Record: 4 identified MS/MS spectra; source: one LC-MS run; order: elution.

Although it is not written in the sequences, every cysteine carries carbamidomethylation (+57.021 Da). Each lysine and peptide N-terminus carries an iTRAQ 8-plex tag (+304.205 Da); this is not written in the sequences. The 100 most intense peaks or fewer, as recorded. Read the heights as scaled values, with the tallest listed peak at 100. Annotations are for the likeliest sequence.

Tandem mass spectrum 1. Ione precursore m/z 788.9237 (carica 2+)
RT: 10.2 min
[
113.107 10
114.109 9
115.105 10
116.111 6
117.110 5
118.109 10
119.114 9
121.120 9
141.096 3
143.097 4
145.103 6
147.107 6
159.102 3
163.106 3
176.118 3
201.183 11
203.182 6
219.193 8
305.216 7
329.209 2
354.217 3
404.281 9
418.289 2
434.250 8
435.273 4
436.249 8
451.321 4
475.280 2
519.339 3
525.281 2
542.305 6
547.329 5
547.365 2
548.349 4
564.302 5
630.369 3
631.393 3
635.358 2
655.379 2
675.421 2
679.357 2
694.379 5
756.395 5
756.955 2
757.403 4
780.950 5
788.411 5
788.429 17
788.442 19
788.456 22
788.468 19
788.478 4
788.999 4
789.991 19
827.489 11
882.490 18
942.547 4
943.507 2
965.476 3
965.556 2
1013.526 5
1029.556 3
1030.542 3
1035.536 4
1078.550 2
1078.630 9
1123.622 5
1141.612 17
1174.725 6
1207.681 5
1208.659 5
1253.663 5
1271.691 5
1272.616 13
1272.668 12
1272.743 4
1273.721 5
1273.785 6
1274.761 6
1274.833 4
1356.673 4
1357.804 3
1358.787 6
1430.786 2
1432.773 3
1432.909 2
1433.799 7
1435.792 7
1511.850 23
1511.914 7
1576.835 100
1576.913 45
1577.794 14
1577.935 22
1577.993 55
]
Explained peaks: 542.305 = y5+; 655.379 = y6+; 827.489 = y8+; 1013.526 = y10+; 1141.612 = y11+; 436.249 = b1+; 564.302 = b2+; 635.358 = b3+; 1035.536 = b7+; 525.281 = y5-NH3+; 1576.835 = prec+; 113.107 = reporter; 114.109 = reporter; 115.105 = reporter; 116.111 = reporter; 117.110 = reporter; 118.109 = reporter; 119.114 = reporter; 121.120 = reporter
Best match: MQADATLPAAQR
Match probability: 0.90

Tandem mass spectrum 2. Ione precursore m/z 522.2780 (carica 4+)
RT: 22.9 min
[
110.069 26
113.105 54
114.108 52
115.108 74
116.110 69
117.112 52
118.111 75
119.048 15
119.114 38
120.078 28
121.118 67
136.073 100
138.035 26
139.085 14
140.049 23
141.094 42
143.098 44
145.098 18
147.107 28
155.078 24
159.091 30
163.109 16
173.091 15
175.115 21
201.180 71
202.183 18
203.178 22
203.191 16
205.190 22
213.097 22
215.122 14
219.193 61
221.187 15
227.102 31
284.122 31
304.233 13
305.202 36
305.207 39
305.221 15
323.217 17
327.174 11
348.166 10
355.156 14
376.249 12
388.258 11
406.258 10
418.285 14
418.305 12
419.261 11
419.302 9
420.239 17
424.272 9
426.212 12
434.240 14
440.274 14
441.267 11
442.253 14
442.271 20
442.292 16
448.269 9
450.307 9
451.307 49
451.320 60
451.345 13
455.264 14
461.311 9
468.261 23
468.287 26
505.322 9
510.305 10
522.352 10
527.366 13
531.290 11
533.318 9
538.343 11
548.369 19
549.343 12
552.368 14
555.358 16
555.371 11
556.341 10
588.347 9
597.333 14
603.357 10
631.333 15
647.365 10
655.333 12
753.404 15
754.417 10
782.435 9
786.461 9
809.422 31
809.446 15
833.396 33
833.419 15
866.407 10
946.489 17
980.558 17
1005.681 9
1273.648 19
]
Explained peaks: 451.320 = y1+; 552.368 = y2+; 786.461 = y4+; 631.333 = b2+; 833.396 = b4+; 946.489 = b5+; 440.274 = a1+; 136.073 = imm. Y; 113.105 = reporter; 114.108 = reporter; 115.108 = reporter; 116.110 = reporter; 117.112 = reporter; 118.111 = reporter; 119.114 = reporter; 121.118 = reporter
Best match: YYSDLAGPEYATK
Match probability: 0.90

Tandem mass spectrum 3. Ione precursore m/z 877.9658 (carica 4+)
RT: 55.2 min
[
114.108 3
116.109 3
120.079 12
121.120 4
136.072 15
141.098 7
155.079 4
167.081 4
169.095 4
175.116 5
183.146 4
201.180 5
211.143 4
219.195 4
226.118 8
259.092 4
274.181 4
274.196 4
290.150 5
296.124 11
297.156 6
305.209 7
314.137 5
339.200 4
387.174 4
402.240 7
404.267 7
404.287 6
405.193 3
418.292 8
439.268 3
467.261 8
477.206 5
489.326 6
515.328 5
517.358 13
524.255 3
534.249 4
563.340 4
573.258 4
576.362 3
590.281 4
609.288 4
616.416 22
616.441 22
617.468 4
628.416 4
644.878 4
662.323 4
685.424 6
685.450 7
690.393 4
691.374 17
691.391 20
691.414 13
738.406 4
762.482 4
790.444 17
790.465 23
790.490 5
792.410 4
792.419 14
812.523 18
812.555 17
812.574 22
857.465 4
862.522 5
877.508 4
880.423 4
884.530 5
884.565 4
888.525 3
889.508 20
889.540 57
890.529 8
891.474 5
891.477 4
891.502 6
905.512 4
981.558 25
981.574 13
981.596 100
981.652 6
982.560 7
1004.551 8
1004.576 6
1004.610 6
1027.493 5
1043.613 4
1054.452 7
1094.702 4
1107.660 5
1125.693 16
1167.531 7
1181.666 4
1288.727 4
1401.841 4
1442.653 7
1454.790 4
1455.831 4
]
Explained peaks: 175.116 = y1+; 402.240 = y4+; 515.328 = y5+; 628.416 = y6+; 685.424 = y7+; 884.530 = y9+; 981.574 = y10+; 1454.790 = y15+; 418.292 = b1+; 489.326 = b2+; 576.362 = b3+; 691.391 = b4+; 790.465 = b5+; 889.540 = b6+; 1043.613 = b8+; 305.209 = whole tag; 114.108 = reporter; 116.109 = reporter; 121.120 = reporter
Best match: LASDVVPGYSFGCVNAISGESIPAQGLLGLGR
Match probability: 0.90

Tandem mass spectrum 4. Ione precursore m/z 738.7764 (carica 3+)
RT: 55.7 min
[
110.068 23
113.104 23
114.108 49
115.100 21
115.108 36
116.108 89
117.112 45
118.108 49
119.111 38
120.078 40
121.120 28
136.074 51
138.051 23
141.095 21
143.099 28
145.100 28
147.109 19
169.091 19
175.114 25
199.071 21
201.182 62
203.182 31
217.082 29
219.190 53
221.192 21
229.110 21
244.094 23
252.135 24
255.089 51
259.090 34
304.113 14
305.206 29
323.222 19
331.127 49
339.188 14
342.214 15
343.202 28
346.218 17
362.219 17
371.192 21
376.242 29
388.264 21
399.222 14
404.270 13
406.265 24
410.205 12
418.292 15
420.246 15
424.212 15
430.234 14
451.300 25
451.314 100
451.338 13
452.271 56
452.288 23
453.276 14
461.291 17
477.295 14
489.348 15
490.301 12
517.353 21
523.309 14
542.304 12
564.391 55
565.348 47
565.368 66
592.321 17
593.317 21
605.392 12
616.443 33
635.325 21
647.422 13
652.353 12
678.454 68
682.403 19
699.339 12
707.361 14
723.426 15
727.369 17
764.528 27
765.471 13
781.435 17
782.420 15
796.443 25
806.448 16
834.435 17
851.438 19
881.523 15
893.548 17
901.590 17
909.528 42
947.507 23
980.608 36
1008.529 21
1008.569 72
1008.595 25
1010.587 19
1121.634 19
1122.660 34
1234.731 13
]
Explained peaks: 451.314 = y1+; 764.528 = y4+; 980.608 = y6+; 452.288 = b1+; 565.368 = b2+; 678.454 = b3+; 765.471 = b4+; 893.548 = b5+; 1008.569 = b6+; 1121.634 = b7+; 1234.731 = b8+; 113.104 = reporter; 114.108 = reporter; 115.108 = reporter; 116.108 = reporter; 117.112 = reporter; 118.108 = reporter; 119.111 = reporter; 121.120 = reporter
Best match: FLISQDLLSESLLK
Match probability: 0.99

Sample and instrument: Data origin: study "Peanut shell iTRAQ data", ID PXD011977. In terms of species, the sample is from Arachis hypogaea. Sample conditions: run type: fraction series; material: shell; extract: high-pH reversed-phase peptide fraction; itraq channels: mixed treatment conditions. Digestion enzyme: trypsin. Data acquired on TripleTOF 5600.